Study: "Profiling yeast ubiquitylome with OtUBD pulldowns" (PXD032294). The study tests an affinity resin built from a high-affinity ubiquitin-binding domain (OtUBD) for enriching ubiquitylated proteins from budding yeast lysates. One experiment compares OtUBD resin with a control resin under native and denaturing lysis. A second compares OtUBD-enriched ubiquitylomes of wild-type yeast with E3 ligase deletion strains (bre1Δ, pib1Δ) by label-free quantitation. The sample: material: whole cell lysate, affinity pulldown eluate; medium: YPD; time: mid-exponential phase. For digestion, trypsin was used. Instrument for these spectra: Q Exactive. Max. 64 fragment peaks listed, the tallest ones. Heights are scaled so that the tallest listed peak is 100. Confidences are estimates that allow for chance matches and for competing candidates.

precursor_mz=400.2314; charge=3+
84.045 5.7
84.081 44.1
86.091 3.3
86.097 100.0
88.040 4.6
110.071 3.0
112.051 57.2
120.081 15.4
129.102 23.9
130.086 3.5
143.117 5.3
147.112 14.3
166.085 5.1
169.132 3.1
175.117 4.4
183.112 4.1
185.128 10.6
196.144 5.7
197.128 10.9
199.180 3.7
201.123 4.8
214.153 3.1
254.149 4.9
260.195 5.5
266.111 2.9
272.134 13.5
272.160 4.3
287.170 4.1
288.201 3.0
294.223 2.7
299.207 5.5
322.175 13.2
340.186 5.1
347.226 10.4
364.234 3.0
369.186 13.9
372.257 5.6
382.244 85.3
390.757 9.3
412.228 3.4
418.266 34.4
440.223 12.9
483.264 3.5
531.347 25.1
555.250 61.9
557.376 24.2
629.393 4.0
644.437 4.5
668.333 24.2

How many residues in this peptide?
11 residues.

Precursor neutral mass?
1197.672 Da, the result of (m/z minus 1.00728) times 3.

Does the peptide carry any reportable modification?
Modifications to report: none.

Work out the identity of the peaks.
147.112 -> y1 +K, 260.195 -> y2 +L, 347.226 -> y3 +S, 418.266 -> y4 +A, 531.347 -> y5 +L, 644.437 -> y6 +L, 272.134 -> b2 +RD, 369.186 -> b3 +P, 440.223 -> b4 +A, 555.250 -> b5 +D, 668.333 -> b6 +L, 129.102 -> y1-H2O, 130.086 -> y1-NH3, 201.123 -> y4-NH3²⁺, 412.228 -> a4, 185.128 -> int LA, 254.149 -> int LAS-H2O, 272.160 -> int LAS, 84.081 -> imm(K-NH3), 86.097 -> imm(L/I), 88.040 -> imm(D)

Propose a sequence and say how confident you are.
* RDPADLLASLK: 0.99

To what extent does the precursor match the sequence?
Referenced to the computed m/z of 400.2312, the error is +0.5 ppm.

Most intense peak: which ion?
The signal at m/z 86.097 corresponds to imm(L/I), namely the immonium ion of leucine or isoleucine.

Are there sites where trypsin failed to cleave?
n = 1; after R1.

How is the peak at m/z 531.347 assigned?
That peak, m/z 531.347, is y5: the last 5 residues (LASLK), charge 1+.